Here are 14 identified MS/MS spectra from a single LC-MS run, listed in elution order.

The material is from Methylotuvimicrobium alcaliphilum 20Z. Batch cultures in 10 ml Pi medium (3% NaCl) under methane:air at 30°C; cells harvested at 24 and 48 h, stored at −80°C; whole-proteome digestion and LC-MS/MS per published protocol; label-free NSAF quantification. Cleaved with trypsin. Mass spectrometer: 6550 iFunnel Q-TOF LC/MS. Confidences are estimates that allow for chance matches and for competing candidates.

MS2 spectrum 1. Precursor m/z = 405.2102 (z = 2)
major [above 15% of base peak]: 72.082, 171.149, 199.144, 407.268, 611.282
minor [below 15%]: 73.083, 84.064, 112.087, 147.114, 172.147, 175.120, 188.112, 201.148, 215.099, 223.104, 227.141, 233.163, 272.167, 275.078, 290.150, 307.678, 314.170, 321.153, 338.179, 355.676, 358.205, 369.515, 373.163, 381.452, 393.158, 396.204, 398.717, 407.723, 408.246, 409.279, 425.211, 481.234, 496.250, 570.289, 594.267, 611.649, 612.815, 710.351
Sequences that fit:
- VVDASYR 99%
Neutral mass: 808.406 Da
Annotated peaks:
- 72.082: imm. V
- 112.087: imm. R-17
- 171.149: a2
- 175.120: y1
- 199.144: b2
- 314.170: b3
- 321.153: y2-17
- 338.179: y2
- 355.676: y6^2
- 396.204: p-18^2
- 425.211: y3
- 496.250: y4
- 611.282: y5
- 710.351: y6

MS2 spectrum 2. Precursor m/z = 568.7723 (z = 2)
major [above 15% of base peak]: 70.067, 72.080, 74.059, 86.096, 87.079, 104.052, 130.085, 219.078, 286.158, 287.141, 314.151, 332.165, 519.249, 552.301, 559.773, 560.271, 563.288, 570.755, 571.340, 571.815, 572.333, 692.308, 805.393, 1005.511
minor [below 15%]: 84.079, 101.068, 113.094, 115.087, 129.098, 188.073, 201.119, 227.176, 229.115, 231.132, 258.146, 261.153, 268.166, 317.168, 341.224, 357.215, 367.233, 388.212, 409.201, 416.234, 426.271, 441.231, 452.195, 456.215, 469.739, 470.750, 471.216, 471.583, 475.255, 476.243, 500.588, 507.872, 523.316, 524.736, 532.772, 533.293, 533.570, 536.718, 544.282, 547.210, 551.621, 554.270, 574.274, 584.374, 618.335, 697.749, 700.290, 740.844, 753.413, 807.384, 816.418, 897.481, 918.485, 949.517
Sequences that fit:
- MSIIEEGTEK 90%
Neutral mass: 1135.530 Da
Annotated peaks:
- 74.059: imm. T
- 86.096: imm. L/I
- 104.052: imm. M
- 130.085: y1-17
- 219.078: b2
- 258.146: y2-18
- 314.151: b3-18
- 332.165: b3
- 559.773: p-18^2
- 560.271: p-17^2
- 692.308: y6
- 805.393: y7
- 918.485: y8
- 1005.511: y9

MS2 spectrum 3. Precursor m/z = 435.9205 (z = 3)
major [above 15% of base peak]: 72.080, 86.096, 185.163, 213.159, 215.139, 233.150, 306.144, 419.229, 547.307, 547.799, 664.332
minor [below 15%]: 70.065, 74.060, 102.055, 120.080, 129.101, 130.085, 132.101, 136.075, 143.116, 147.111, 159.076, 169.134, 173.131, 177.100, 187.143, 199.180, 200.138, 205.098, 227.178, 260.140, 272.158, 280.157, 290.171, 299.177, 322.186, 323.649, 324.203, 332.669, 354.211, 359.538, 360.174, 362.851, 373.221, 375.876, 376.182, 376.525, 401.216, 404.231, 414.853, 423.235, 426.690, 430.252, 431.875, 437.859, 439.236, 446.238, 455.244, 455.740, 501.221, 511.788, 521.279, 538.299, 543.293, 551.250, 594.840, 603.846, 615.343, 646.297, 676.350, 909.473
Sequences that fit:
- VLALHTGQPIEK 90%
Neutral mass: 1304.740 Da
Annotated peaks:
- 70.065: imm. P
- 72.080: imm. V
- 74.060: y1^2
- 86.096: imm. L/I
- 102.055: imm. E
- 129.101: y1-18
- 130.085: y1-17
- 147.111: y1
- 185.163: a2
- 213.159: b2
- 322.186: internal ALH
- 423.235: internal ALHT
- 430.252: p-17^3
- 446.238: y8-18^2
- 455.244: y8^2
- 511.788: y9^2
- 538.299: y10-18^2
- 547.307: y10^2
- 594.840: y11-18^2
- 603.846: y11^2
- 909.473: y8

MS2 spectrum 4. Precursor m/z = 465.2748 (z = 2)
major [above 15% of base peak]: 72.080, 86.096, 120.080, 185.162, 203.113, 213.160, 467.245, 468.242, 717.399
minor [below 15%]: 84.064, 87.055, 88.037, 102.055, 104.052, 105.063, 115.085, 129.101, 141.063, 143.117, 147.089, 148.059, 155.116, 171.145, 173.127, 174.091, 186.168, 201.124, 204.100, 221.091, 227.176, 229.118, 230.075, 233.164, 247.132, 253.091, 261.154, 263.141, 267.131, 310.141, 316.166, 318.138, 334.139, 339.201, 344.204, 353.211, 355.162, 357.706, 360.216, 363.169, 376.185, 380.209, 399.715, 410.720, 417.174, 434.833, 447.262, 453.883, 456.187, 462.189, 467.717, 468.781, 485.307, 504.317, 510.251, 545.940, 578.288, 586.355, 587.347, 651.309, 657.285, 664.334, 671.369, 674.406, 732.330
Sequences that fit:
- VIMTPAAVK 85%
- something else 15%
Neutral mass: 928.535 Da
Annotated peaks:
- 72.080: imm. V
- 86.096: imm. L/I
- 104.052: imm. M
- 129.101: y1-18
- 185.162: a2
- 213.160: b2
- 339.201: internal PAAV
- 344.204: b3
- 485.307: y5
- 586.355: y6
- 717.399: y7

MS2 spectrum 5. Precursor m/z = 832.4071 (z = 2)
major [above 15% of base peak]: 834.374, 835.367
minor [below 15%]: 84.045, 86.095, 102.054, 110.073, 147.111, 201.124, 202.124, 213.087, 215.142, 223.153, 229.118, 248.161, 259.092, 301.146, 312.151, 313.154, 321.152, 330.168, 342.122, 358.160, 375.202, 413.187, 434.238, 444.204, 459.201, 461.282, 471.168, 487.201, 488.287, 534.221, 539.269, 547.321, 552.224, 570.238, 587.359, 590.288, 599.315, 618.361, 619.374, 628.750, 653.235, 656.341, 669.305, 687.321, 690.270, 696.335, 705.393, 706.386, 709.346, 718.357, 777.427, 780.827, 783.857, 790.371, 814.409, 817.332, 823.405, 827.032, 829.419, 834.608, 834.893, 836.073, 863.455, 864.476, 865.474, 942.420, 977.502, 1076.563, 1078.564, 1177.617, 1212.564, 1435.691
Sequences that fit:
- VEEETVNSASALWTK 99%
Neutral mass: 1662.800 Da
Annotated peaks:
- 84.045: imm. E-18
- 86.095: imm. L/I
- 102.054: imm. E
- 147.111: y1
- 201.124: a2
- 229.118: b2
- 248.161: y2
- 330.168: a3
- 358.160: b3
- 434.238: y3
- 444.204: internal ETVN
- 487.201: b4
- 547.321: y4
- 570.238: b5-18
- 618.361: y5
- 669.305: b6-18
- 687.321: b6
- 705.393: y6
- 709.346: y13-18^2
- 718.357: y13^2
- 823.405: p-18^2
- 863.455: y8
- 942.420: b9-17
- 977.502: y9
- 1076.563: y10
- 1177.617: y11
- 1212.564: b12-18
- 1435.691: y13

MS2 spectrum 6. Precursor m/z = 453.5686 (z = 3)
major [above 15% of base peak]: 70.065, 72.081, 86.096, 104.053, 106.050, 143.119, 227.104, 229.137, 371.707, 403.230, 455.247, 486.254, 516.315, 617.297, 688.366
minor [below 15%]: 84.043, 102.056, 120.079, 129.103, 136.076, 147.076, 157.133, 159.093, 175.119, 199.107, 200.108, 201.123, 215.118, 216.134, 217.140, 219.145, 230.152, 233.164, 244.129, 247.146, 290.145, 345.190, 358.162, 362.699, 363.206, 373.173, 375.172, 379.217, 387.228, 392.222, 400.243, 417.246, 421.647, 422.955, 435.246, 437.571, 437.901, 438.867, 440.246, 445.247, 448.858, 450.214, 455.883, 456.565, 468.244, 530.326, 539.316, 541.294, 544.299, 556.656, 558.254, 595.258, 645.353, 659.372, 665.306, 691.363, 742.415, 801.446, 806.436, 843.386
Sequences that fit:
- KDELMPELIDR 99%
Neutral mass: 1357.684 Da
Annotated peaks:
- 70.065: imm. P
- 84.043: imm. E-18
- 86.096: imm. L/I
- 102.056: imm. E
- 104.053: imm. M
- 175.119: y1
- 216.134: a2
- 227.104: b2-17
- 244.129: b2
- 290.145: y2
- 358.162: internal DEL
- 362.699: y6-18^2
- 371.707: y6^2
- 373.173: b3
- 403.230: y3
- 468.244: b4-18
- 486.254: b4
- 516.315: y4
- 617.297: b5
- 645.353: y5
- 742.415: y6
- 843.386: b7

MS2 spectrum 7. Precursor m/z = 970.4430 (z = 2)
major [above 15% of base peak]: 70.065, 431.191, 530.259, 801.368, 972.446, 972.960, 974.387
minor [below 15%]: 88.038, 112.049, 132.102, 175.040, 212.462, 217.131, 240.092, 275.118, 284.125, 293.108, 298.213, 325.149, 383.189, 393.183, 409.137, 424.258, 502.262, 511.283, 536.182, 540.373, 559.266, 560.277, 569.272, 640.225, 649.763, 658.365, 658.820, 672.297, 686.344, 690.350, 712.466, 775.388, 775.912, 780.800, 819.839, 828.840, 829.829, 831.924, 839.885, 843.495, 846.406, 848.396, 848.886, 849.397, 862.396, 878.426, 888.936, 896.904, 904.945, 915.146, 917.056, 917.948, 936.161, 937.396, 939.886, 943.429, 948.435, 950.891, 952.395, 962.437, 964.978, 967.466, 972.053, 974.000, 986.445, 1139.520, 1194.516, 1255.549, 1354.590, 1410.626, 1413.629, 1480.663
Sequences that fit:
- FPGEVGVDGDYMIVNGDR 90%
Neutral mass: 1938.871 Da
Annotated peaks:
- 70.065: imm. P
- 88.038: imm. D
- 217.131: a2
- 284.125: internal PGE
- 383.189: internal PGEV
- 431.191: b4
- 502.262: a5
- 530.259: b5
- 560.277: y5
- 569.272: b6-18
- 686.344: b7
- 801.368: b8
- 839.885: y16-17^2
- 848.396: y16^2
- 896.904: y17^2
- 967.466: y8
- 1139.520: y10
- 1410.626: y13

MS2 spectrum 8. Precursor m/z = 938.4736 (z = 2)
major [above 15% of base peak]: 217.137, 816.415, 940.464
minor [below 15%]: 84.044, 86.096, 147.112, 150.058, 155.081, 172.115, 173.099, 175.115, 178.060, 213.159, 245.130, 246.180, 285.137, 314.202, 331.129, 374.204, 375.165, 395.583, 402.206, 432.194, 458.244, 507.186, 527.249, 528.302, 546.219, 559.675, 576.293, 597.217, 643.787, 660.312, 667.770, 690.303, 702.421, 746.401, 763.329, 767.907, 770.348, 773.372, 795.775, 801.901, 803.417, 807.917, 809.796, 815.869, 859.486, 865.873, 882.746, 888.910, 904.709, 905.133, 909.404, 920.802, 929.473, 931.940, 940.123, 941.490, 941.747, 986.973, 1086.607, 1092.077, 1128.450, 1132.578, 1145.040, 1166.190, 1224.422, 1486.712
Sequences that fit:
- MIPGFEDNLIGLSAGDVK 90%
Neutral mass: 1874.933 Da
Annotated peaks:
- 84.044: imm. E-18
- 86.096: imm. L/I
- 147.112: y1
- 155.081: internal PG
- 217.137: a2
- 245.130: b2
- 246.180: y2
- 546.219: internal PGFED
- 576.293: y6
- 746.401: y8
- 816.415: y16^2
- 859.486: y9
- 929.473: p-18^2
- 1086.607: y11

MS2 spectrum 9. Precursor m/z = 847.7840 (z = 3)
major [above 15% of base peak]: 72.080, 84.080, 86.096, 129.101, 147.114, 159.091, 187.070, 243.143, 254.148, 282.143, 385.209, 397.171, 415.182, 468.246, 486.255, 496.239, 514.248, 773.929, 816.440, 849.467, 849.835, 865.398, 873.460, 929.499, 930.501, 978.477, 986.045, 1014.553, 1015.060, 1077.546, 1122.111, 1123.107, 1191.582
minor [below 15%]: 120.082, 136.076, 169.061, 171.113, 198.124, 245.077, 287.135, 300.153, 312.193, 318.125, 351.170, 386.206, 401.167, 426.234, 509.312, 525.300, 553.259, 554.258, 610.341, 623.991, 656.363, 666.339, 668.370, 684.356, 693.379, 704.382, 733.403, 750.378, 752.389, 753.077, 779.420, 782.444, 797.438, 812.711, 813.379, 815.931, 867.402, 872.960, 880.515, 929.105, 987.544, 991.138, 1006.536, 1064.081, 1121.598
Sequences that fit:
- EGIDVGLINKPTLNVIDEEMLTK 99%
Neutral mass: 2540.330 Da
Annotated peaks:
- 72.080: imm. V
- 84.080: imm. K-17
- 86.096: imm. L/I
- 129.101: y1-18
- 147.114: y1
- 169.061: b2-18
- 171.113: internal GI
- 187.070: b2
- 243.143: internal NK
- 245.077: internal DE
- 282.143: b3-18
- 300.153: b3
- 312.193: internal PTL
- 385.209: internal GIDV
- 397.171: b4-18
- 415.182: b4
- 426.234: internal PTLN
- 486.255: a5
- 496.239: b5-18
- 514.248: b5
- 525.300: internal PTLNV
- 553.259: b6-18
- 610.341: b12-18^2
- 656.363: a7
- 666.339: b7-18
- 684.356: b7
- 750.378: y6
- 773.929: b15-17^2
- 779.420: b8-18
- 782.444: b15^2
- 797.438: b8
- 815.931: y14^2
- 816.440: y14^2 iso1
- 865.398: y7
- 872.960: y15^2
- 929.499: y16^2
- 978.477: y8
- 986.045: y17^2
- 1014.553: y18^2
- 1015.060: y18^2 iso1
- 1064.081: y19^2
- 1077.546: y9
- 1121.598: y20^2
- 1191.582: y10

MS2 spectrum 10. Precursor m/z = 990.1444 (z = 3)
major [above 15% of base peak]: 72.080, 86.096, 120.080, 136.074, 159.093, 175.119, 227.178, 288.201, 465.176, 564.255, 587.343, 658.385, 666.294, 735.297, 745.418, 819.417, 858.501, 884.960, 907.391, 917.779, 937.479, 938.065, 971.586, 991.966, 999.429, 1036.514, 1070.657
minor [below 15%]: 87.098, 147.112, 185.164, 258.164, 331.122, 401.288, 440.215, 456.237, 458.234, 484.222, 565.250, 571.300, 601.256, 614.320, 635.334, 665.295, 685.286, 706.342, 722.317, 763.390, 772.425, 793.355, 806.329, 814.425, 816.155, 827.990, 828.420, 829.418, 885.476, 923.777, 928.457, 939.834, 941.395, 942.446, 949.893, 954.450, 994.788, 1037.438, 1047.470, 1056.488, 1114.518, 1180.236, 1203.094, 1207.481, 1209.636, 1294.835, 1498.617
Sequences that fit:
- YDWVTGANEFDAGAASDQVLISADAIIR 99%
Neutral mass: 2967.411 Da
Annotated peaks:
- 72.080: imm. V
- 86.096: imm. L/I
- 120.080: imm. F
- 136.074: imm. Y
- 159.093: imm. W
- 175.119: y1
- 288.201: y2
- 331.122: internal SDQ
- 401.288: y3
- 465.176: b3
- 564.255: b4
- 587.343: y5
- 658.385: y6
- 665.295: b5
- 722.317: b6
- 745.418: y7
- 793.355: b7
- 858.501: y8
- 884.960: y18-17^2
- 907.391: b8
- 971.586: y9
- 1070.657: y10
- 1203.094: y24^2

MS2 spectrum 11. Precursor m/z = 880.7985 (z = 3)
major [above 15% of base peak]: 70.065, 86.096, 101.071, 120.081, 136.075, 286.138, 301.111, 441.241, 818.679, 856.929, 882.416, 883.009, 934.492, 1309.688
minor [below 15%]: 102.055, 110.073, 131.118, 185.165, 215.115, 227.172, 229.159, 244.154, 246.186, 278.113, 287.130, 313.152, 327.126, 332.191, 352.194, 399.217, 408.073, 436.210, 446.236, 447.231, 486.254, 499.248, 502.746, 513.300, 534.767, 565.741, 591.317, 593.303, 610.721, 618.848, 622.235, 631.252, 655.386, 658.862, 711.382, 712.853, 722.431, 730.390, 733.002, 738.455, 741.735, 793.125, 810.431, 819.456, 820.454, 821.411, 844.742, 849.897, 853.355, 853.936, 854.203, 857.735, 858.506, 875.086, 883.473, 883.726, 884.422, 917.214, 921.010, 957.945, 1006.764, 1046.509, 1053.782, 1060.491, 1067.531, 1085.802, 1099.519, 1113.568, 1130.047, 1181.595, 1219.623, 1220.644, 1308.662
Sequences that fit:
- IIAQSPAEAADLQIGDIIVEFNGQK 90%
Neutral mass: 2639.374 Da
Annotated peaks:
- 70.065: imm. P
- 86.096: imm. L/I
- 101.071: imm. Q
- 102.055: imm. E
- 120.081: imm. F
- 227.172: b2
- 286.138: internal IGD
- 332.191: y3
- 446.236: y4
- 513.300: b5
- 593.303: y5
- 810.431: b8
- 821.411: y7
- 934.492: y8
- 1067.531: b11
- 1219.623: y11
- 1308.662: b13

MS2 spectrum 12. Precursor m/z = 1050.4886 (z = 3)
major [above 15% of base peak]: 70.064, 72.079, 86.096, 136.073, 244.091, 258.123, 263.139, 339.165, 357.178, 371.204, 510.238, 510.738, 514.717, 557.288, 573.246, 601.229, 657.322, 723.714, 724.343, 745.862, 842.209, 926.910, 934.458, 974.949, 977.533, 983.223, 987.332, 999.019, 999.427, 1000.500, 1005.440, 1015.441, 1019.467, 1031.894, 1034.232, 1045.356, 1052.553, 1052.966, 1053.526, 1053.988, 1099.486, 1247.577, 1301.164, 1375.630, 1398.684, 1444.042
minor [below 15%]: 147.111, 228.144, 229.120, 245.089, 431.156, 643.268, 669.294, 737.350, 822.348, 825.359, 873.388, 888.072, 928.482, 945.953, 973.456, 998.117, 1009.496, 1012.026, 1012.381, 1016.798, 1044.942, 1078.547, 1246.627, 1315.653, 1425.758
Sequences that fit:
- AWIWDNSGDPLNYEIQDIPSDMVEDVK 90%
Neutral mass: 3148.444 Da
Annotated peaks:
- 70.064: imm. P
- 72.079: imm. V
- 86.096: imm. L/I
- 136.073: imm. Y
- 147.111: y1
- 258.123: b2
- 357.178: internal IQD
- 371.204: b3
- 431.156: internal PSDM
- 510.238: y9^2
- 557.288: b4
- 873.388: b7
- 1019.467: y9
- 1247.577: y11
- 1375.630: y12

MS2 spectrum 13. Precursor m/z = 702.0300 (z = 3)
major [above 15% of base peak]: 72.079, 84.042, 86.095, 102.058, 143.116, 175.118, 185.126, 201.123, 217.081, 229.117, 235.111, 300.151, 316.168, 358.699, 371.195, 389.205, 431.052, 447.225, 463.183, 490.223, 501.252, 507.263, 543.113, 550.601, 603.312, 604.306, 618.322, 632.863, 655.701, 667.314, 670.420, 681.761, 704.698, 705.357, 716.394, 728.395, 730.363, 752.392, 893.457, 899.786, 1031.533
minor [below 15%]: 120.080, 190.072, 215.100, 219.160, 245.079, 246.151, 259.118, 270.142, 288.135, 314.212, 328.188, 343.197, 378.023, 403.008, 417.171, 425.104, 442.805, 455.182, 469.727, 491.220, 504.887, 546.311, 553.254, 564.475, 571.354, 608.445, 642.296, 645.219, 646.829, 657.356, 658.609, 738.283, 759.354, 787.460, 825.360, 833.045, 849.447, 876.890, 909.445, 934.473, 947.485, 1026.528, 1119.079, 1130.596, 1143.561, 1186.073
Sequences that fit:
- DLAFAIVDEVDSILIDEAR 99%
Neutral mass: 2103.068 Da
Annotated peaks:
- 72.079: imm. V
- 86.095: imm. L/I
- 120.080: imm. F
- 175.118: y1
- 201.123: a2
- 229.117: b2
- 300.151: b3
- 328.188: internal IVD
- 358.699: y6^2
- 447.225: b4
- 490.223: y4
- 507.263: y9-18^2
- 603.312: y5
- 716.394: y6
- 1031.533: y9
- 1130.596: y10

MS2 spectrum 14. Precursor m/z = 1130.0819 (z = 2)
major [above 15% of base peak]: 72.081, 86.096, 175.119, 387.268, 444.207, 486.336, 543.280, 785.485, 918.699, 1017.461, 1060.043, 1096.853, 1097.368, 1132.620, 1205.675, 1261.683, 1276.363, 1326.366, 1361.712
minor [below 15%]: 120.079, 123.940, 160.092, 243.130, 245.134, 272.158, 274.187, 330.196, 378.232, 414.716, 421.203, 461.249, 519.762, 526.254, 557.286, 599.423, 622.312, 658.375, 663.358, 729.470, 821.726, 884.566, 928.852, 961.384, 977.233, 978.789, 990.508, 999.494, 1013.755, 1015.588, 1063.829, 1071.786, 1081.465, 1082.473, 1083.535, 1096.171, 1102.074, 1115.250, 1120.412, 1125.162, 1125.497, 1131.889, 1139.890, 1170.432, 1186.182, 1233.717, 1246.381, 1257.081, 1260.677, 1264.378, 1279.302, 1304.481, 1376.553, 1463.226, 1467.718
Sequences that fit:
- VDTQVLDDIMNMVGELVLVR 99%
Neutral mass: 2258.149 Da
Annotated peaks:
- 72.081: imm. V
- 86.096: imm. L/I
- 175.119: y1
- 274.187: y2
- 387.268: y3
- 444.207: b4
- 486.336: y4
- 526.254: b5-17
- 543.280: b5
- 599.423: y5
- 785.485: y7
- 884.566: y8
- 999.494: b9
- 1015.588: y9
- 1260.677: y11